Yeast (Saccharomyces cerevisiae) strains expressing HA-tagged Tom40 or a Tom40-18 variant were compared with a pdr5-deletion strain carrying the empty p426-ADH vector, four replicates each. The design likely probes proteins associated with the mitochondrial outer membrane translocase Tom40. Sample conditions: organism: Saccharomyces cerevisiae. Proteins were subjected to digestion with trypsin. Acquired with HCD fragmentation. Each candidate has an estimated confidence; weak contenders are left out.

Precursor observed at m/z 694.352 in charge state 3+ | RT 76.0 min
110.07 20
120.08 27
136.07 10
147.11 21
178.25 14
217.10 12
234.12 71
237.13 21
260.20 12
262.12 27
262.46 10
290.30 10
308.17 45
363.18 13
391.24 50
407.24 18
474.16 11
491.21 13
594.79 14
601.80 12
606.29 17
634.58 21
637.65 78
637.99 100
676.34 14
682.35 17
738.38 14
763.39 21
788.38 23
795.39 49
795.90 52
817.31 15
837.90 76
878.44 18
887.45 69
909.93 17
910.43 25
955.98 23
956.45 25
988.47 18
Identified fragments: y1 +K at 147.11, y5 at 606.29, y14++ at 788.38, y15++ +V at 837.90, y16++ +V at 887.45, y17++ +H at 955.98, y17+++ at 637.65, b3 +AVH at 308.17, b4 +V at 407.24, b14++ at 738.38, y16-H2O++ at 878.44, Imm-H at 110.07, y17+++ isotope at 637.99
Call: AVHVVNVLGGREEDGWSEK (very likely, 90%)
Elemental formula: C90H141N27O30 | Matched intensity: 46% | Backbone bonds with an ion: 6 of 18 | Order not fixed by the main ion series: A1-V2, N6-D14, G15-E18